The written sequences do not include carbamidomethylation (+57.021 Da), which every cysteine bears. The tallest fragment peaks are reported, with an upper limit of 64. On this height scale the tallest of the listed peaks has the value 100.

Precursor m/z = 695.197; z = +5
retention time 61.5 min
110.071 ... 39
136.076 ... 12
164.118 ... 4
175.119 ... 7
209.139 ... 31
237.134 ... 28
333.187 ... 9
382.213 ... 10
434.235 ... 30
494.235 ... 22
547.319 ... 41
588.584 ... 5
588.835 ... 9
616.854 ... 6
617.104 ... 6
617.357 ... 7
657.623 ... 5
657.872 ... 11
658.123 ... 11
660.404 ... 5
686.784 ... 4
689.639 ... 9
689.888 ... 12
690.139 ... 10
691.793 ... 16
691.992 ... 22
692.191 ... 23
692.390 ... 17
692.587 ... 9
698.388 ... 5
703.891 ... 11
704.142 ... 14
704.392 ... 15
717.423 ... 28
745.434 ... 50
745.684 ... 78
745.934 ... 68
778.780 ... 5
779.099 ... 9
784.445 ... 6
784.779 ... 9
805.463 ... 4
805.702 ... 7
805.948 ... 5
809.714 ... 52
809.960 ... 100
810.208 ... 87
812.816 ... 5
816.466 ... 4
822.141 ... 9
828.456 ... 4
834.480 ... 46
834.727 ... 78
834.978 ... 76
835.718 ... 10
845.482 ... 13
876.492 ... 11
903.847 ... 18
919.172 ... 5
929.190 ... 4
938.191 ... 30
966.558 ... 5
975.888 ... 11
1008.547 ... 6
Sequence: HVQELRPIARPNPGFLRQLQIYQGILTASR (confidence 90%)
Modified residues: none; Theoretical neutral mass: 3470.9375 Da; Explained intensity: 35%; Bond coverage: 12 of 29; Source protein: Protein phosphatase Slingshot homolog 3 (SSH3, Q8TE77); Measured neutral mass: 3470.949 Da; Order not fixed by the main ion series: H1-V2, Q3-E4, L5-R6, P7-Q20, A28-S29
Marked peaks: y(1) at 175.119 | y(3) at 333.187 | y(4) at 434.235 | y(5) at 547.319 | y(6) at 660.404 | y(7) at 717.423 | y(8) at 845.482 | y(9) at 1008.547 | y(24)^3+ at 903.847 | b(2) at 237.134 | b(4) at 494.235 | b(6)^2+ at 382.213 | b(20)^3+ at 784.445 | b(21)^3+ at 822.141 | b(22)^3+ at 876.492 | b(23)^3+ at 919.172 | b(24)^3+ at 938.191 | b(25)^3+ at 975.888 | y(8)-NH3 at 828.456 | a(2) at 209.139 | prec-NH3^5+ at 691.793 | Imm-H at 110.071 | Imm-Y at 136.076 | prec-NH3^5+ 13C at 691.992 | prec-NH3^5+ 13C2 at 692.191 | prec-NH3^5+ 13C3 at 692.390 | b(20)^3+ 13C at 784.779

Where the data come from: Sample source (organism): Homo sapiens. Peptides were produced with trypsin as the protease. The peptide ions were fragmented by HCD.